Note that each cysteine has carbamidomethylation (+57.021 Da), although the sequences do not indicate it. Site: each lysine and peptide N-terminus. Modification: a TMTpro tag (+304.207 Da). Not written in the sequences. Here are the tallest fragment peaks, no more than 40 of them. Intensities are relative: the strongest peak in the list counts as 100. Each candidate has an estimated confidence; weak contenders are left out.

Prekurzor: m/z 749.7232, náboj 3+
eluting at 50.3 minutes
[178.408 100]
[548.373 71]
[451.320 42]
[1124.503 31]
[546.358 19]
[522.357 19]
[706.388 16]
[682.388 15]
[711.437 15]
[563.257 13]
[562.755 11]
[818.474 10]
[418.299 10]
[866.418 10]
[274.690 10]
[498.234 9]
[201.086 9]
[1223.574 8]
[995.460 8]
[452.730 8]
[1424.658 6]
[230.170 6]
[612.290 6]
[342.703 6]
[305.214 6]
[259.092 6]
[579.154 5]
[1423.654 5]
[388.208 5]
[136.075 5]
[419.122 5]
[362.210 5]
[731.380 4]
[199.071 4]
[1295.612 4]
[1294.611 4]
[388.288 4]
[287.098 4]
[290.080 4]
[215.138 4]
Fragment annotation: y1+ = 451.320, y2+ = 548.373, y2++ = 274.690, y3+ = 711.437, b1+ = 418.299, b2+ = 546.358, b3+ = 706.388, b4+ = 866.418, b5+ = 995.460, b6+ = 1124.503, b7+ = 1223.574, b8+ = 1294.611, b9+ = 1423.654, internal-AE = 201.086, internal-EE = 259.092, internal-CE = 290.080, internal-CEE = 419.122, internal-CCEE = 579.154, Imm-Y = 136.075, whole tag = 305.214, b8+ 13C = 1295.612, b9+ 13C = 1424.658
Shortlist:
1. LQCCEEVAELYPK | 99%
Theoretical neutral mass: 2246.1572 Da; Error: -4.2 ppm; Protein match: Isocitrate dehydrogenase [NAD] subunit beta, mitochondrial (IDH3B, O43837); Peptide ends: one end was not made by the enzyme

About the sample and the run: organism=Homo sapiens. Conditions of this sample: strain: HCT116; material: cell lysate; extract: soluble fraction after 48-58 °C heat gradient; multiplexed treatments: water control, O-acetyl-ADP-ribose, ADP-ribose, nicotinamide, NAD, AMP (1 mM each). Proteolysis: trypsin. Recorded with HCD fragmentation (instrument: Orbitrap Fusion Lumos).